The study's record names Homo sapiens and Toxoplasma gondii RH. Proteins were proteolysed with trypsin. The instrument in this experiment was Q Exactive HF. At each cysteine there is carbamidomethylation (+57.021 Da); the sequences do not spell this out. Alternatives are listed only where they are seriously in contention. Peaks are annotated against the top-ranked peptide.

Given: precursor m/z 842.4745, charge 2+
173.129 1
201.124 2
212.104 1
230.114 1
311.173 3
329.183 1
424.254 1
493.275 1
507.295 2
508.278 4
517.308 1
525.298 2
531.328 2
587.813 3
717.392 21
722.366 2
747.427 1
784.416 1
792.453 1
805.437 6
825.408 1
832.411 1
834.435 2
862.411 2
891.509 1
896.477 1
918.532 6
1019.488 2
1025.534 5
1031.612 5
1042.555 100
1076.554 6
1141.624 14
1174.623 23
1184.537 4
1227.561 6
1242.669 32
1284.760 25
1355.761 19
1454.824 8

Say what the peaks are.
y5 (531.328); y7 +GE (717.392); y8 +N[Deamidated] (832.411); y10 +PL (1042.555); y11 +V (1141.624); y12 +T (1242.669); y13 +I (1355.761); y14 +V (1454.824); b2 +QT (230.114); b3 +V (329.183); y10-NH3 (1025.534); b2-H2O (212.104); b3-H2O (311.173); b4-H2O (424.254); internal-TV-CO (173.129); internal-TV (201.124)

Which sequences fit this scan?
- QTVITVPLN[Deamidated]GEGVSIR 0.99

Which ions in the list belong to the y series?
y5, y7, y8, y10, y11, y12, y13 and y14.

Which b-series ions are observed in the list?
b2 and b3.

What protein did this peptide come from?
SAG-related sequence SRS48Q (TGVEG_207005, V4Z6Q4, Toxoplasma gondii), residues 53 to 68.